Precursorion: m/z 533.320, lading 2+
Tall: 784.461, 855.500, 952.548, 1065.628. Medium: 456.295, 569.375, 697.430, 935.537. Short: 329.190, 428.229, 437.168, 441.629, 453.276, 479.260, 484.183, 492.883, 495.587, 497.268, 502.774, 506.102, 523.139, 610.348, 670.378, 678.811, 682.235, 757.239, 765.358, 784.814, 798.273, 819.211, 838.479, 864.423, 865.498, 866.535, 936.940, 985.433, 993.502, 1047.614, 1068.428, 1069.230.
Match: IPASQIPIAR
Chance of being right: 99%
PTMs: none
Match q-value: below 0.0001
From protein: DUF1750-domain-containing protein (PDIGIT_LOCUS8257, A0A9W4XKE2)
Position in protein: 163-172
Taxon: Periconia digitata
Precursor neutral mass: 1064.625 Da
Order taken from the database: P7-R10
Interpreted peaks: 456.30: y4 | 479.26: b5-H2O | 497.27: b5 | 569.38: y5 | 610.35: b6 | 697.43: y6 | 784.46: y7 | 838.48: y8-NH3 | 855.50: y8 | 935.54: y9-NH3 | 952.55: y9 | 1065.63: p

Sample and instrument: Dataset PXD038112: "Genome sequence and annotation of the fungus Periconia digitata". The analysed material came from Periconia digitata. Conditions of this sample: strain: Y3 (CNCM I-4278); material: mycelium. The peptides result from digestion with trypsin. Instrument of acquisition: timsTOF Pro.